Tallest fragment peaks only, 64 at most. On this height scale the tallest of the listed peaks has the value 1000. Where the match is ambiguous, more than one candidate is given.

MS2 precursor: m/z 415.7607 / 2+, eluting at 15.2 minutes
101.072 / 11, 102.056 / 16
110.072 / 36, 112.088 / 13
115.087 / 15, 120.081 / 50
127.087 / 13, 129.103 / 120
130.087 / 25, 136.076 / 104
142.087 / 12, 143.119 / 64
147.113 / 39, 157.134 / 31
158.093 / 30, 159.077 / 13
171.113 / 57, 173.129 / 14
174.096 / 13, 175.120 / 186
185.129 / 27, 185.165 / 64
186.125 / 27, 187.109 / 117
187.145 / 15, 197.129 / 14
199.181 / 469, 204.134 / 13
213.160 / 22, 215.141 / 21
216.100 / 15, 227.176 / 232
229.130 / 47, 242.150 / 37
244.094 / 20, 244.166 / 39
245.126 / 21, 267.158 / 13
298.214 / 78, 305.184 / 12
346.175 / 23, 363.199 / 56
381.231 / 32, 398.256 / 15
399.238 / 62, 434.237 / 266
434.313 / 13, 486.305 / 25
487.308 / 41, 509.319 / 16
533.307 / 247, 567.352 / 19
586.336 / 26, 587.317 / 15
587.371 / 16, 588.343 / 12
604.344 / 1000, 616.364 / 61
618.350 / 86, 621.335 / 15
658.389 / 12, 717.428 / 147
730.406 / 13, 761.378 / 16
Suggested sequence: LLAVATSR
Probability correct: 0.99
Other possibilities: none close
Modified residues: none
Chemical formula: C36H67N11O11
Error: +5.6 ppm
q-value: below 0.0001
From protein: DNA repair protein RadA (radA, Q72BP4)
Position in protein: 146-153
Organism: Nitratidesulfovibrio vulgaris
Neutral mass: 829.507 Da
Annotation: 175.12 = y1, 363.20 = y3, 434.24 = y4, 533.31 = y5, 267.16 = y5^2, 604.34 = y6, 717.43 = y7, 227.18 = b2, 298.21 = b3, 158.09 = y1-17, 245.13 = y2-17, 346.18 = y3-17, 586.34 = y6-18, 587.32 = y6-17, 199.18 = a2, 143.12 = internal AV-28, 157.13 = internal LA-28, 171.11 = internal AV, 185.13 = internal LA, 242.15 = internal AVA, 112.09 = imm. R-17

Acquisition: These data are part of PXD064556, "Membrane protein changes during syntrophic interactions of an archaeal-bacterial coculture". The study covers Nitratidesulfovibrio vulgaris str. Hildenborough and Methanococcus maripaludis S2. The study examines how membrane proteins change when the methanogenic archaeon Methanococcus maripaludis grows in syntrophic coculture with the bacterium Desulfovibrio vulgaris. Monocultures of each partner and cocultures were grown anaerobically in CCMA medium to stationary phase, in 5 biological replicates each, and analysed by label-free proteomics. Enzymatic digestion was performed using trypsin. Fragmentation: HCD; instrument: Orbitrap Exploris 480.